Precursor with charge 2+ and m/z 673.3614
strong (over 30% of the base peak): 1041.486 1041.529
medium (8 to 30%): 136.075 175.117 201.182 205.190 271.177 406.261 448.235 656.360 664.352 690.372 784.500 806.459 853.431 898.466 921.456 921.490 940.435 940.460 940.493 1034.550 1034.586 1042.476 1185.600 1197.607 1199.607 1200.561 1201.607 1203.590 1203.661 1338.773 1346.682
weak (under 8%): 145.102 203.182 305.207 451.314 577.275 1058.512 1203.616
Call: [+304.2054]-TSYLEC[+57.0215]IR - near certain
Modifications: an iTRAQ 8-plex tag on the N-terminus and carbamidomethylation on C6 | Formula: C51[13C]7H96N15[15N]O18S | Bonds covered: 7 of 7 | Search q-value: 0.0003 | Taxon: Felis catus | Observed mass: 1344.708 Da | Order taken from the database: none
Ions assigned: {"imm(Y)": 136.075, "y1": 175.117, "y2-NH3": 271.177, "b1": 406.261, "y3": 448.235, "y4": 577.275, "b3": 656.360, "p-H2O++": 664.352, "y5": 690.372, "y6": 853.431, "b5": 898.466, "y7": 940.460, "b6": 1058.512}

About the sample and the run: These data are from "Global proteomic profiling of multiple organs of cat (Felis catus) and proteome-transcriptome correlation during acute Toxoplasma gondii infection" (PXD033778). The sample material stems from Felis catus. Experimental condition: time: 7 days post-infection. For digestion, trypsin was used. The spectra were recorded on TripleTOF 5600.